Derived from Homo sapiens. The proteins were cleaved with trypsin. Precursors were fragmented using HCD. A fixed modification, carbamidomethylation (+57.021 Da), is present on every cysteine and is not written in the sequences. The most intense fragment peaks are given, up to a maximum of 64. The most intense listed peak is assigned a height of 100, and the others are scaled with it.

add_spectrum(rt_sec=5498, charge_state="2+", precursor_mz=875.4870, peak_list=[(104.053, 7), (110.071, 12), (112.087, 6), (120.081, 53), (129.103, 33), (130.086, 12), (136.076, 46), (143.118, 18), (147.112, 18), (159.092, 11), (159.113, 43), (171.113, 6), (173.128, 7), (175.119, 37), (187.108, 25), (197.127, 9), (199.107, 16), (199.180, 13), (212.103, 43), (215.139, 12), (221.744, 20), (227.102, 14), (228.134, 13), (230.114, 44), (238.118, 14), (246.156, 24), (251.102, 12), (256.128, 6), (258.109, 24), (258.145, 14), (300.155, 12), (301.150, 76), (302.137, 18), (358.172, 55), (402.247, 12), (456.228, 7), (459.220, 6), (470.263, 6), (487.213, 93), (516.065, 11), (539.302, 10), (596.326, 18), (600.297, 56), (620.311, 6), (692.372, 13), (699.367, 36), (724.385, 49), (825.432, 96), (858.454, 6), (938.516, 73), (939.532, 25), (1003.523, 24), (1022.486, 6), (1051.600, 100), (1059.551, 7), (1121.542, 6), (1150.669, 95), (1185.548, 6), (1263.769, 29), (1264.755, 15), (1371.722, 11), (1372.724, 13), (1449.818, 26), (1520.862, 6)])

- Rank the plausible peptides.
    (carb)-SVAGEIVLITGAGHGIGR [99%]

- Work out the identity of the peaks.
  y1 +R (175.119) | y4 +GIG (402.247) | y5 +H (539.302) | y6 +G (596.326) | y8 +GA (724.385) | y9 +T (825.432) | y10 +I (938.516) | y11 +L (1051.600) | y12 +V (1150.669) | y15 +GEI (1449.818) | y16 +A (1520.862) | b2 +(carb)-SV (230.114) | b3 +A (301.150) | b4 +G (358.172) | b5 +E (487.213) | b6 +I (600.297) | b7 +V (699.367) | b2-H2O (212.103) | a5 (459.220) | internal-VA-CO (143.118) | internal-VA (171.113) | internal-IT-H2O (197.127) | internal-IT (215.139) | internal-VAG (228.134) | internal-AGE (258.109) | internal-GEI (300.155) | immonium H (110.071) | immonium R-NH3 (112.087)

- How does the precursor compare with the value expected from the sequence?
  The error is +3.5 ppm, given a calculated m/z of 875.4839.

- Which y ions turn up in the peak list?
  y1, y4, y5, y6, y8, y9, y10, y11, y12, y15 and y16.